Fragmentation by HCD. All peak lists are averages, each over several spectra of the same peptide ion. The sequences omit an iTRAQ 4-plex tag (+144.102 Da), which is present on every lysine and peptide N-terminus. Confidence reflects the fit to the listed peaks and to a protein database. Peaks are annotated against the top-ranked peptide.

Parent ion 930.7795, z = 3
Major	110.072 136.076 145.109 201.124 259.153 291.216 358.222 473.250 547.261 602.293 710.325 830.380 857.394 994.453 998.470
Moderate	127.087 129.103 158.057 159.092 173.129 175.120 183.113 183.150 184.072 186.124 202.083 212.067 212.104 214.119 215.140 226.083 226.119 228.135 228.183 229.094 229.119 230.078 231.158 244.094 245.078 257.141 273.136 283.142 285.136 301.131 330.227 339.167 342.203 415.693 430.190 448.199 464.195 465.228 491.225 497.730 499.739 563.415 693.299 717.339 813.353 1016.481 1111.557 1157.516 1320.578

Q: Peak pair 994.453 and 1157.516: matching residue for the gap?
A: The gap amounts to 163.063; the matching residue is tyrosine (Y) at residue mass 163.063.

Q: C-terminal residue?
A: Residue: arginine (R).

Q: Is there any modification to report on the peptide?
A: No, none to report.

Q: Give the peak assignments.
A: 110.072 = H immonium | 136.076 = Y immonium | 145.109 = intact tag | 173.129 = int. SI-CO | 175.120 = y1 | 183.113 = int. SI-H2O | 184.072 = int. SN-H2O | 186.124 = int. NV-CO | 201.124 = int. SI | 202.083 = int. SN | 214.119 = int. NV | 226.083 = int. EN-H2O | 229.094 = int. NN | 229.119 = int. ID | 231.158 = a1 | 244.094 = int. EN | 245.078 = int. DE | 257.141 = int. HF-CO | 259.153 = b1 | 273.136 = int. YH-CO | 285.136 = int. HF | 301.131 = int. YH | 330.227 = a2 | 342.203 = int. IID | 358.222 = b2 | 448.199 = int. YHF | 464.195 = int. YYH | 473.250 = b3 | 497.730 = y8^2 | 547.261 = y5 | 602.293 = b4 | 693.299 = y6-NH3 | 710.325 = y6 | 717.339 = y11^2 | 813.353 = b6-NH3 | 830.380 = b6 | 857.394 = y7 | 994.453 = y8 | 998.470 = b8-H2O | 1016.481 = b8 | 1111.557 = b9-H2O | 1157.516 = y9 | 1320.578 = y10

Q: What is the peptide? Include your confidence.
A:
- NVDENNVSIIDLYYHFYGSNNR	almost certain, 99%